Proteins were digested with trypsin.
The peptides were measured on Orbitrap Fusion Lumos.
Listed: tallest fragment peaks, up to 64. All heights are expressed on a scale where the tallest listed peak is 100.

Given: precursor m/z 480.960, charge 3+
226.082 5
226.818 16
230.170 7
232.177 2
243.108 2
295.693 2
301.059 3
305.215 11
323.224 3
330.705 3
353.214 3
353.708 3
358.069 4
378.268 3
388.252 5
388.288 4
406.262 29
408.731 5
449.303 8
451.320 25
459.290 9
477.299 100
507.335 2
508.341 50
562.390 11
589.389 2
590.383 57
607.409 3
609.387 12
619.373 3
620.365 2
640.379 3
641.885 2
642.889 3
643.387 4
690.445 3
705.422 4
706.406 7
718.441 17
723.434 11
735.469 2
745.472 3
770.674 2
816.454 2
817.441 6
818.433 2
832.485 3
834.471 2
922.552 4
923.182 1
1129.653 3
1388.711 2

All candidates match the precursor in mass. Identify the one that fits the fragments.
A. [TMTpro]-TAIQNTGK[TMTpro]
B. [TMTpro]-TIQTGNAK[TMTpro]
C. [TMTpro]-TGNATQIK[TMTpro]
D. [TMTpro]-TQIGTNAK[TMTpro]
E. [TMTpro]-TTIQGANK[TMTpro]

A = [TMTpro]-TAIQNTGK[TMTpro]. Matching b and y ions: 9 for A, 2 for B, 2 for C, 2 for D and 2 for E.

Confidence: 99%
Marked peaks: 451.320 (y1) | 508.341 (y2) | 609.387 (y3) | 723.434 (y4) | 406.262 (b1) | 477.299 (b2) | 590.383 (b3) | 718.441 (b4) | 832.485 (b5) | 705.422 (y4-18) | 706.406 (y4-17) | 353.214 (y4-18^2) | 353.708 (y4-17^2) | 834.471 (y5-17) | 459.290 (b2-18) | 378.268 (a1) | 449.303 (a2) | 562.390 (a3) | 690.445 (a4) | 243.108 (internal QN) | 305.215 (intact tag)